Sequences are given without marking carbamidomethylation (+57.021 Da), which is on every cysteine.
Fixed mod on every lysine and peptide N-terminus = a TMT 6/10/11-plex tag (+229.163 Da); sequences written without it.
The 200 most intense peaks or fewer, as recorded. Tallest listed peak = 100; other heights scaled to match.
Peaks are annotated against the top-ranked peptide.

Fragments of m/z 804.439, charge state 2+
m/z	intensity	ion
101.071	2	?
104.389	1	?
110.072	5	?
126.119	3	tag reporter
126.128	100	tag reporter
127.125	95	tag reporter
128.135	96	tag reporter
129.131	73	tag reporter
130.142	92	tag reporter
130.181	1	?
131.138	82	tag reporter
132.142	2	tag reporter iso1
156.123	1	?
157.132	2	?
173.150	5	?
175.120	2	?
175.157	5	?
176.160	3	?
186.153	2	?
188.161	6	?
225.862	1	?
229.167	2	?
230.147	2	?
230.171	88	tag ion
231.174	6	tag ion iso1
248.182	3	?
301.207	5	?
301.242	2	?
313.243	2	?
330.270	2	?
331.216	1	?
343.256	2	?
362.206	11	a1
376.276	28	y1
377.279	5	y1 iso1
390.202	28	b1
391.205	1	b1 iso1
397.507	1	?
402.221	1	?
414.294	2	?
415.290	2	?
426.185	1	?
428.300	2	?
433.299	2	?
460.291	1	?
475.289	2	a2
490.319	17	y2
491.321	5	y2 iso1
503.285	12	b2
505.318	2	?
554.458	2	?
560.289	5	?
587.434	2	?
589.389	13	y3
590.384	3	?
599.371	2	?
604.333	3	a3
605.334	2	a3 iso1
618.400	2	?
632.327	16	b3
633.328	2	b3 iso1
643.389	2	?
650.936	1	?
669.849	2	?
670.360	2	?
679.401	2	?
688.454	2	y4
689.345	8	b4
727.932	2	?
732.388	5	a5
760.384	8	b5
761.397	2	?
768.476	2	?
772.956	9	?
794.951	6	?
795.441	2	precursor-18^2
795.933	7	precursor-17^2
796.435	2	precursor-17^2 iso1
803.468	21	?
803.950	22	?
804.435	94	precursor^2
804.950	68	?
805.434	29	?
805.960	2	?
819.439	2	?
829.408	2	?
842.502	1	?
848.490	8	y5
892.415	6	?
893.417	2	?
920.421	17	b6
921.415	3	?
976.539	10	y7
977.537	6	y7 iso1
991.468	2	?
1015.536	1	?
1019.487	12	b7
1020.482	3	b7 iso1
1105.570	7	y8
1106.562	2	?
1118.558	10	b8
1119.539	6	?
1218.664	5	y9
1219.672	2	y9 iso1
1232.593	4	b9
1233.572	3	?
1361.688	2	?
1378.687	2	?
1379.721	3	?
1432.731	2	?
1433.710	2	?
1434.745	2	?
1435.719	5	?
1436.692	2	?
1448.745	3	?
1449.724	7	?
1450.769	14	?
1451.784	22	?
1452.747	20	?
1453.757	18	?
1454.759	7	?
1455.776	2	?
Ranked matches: {"CLEGACVVNK": "99%"}
Modified residues: only the fixed ones | Monoisotopic mass: 1606.8577 Da | Source protein: Prolow-density lipoprotein receptor-related protein 1 (LRP1, Q07954) | Position in protein: 4347-4356 | Species: Homo sapiens | Precursor neutral mass: 1606.863 Da

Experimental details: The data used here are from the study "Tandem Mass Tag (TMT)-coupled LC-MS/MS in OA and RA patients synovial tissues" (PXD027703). Species of origin: Homo sapiens. Experimental condition: run type: fraction series; material: synovial tissue; mixed groups: rheumatoid arthritis pools and osteoarthritis pools; extract: high pH reversed-phase peptide fraction. Protein digestion was performed with trypsin. Acquired on Q Exactive with HCD.